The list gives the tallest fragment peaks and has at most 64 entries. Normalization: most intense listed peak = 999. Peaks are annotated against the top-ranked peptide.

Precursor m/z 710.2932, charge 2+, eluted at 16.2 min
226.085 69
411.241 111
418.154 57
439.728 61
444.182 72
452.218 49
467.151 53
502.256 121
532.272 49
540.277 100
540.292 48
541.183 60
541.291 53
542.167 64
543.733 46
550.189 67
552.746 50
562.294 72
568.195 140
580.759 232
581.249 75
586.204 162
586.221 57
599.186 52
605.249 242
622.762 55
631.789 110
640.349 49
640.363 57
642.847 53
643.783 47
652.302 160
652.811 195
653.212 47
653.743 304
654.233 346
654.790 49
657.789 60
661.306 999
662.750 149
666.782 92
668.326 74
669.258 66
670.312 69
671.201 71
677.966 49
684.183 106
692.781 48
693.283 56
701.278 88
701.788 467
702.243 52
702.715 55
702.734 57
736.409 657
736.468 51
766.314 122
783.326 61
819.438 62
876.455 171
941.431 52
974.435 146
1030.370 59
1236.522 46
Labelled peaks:
y3+ +HVR	411.24
y4+ +E	540.29
y6+ +PV	736.41
y8+ +GT[+79.9663]	974.44
y10++ +GE	580.76
y12++ +GD	666.78
b7+	684.18
y7-H3PO4+	819.44
y8-H3PO4+	876.46
y9-NH3++	543.73
y12-H2O++	657.79
b7-H3PO4+	586.20
precursor-H3PO4++	661.31
precursor-NH3++	701.79
internal PVEHV	562.29
Peptide matches:
  SGDGEGT[+79.9663]PVEHVR (confidence 0.99)
Modifications: phosphorylation on T7 | Formula: C54H87N18O25P | Calculated mass: 1418.5827 Da | Error: -7.7 ppm | Source protein: Cytoplasmic FMR1-interacting protein 1 (CYFIP1, Q7L576) | Position in protein: 1228-1240

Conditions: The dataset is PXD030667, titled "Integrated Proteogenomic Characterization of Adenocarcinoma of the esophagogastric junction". The material is from Homo sapiens. The peptides result from digestion with trypsin. The instrument in this experiment was autoflex.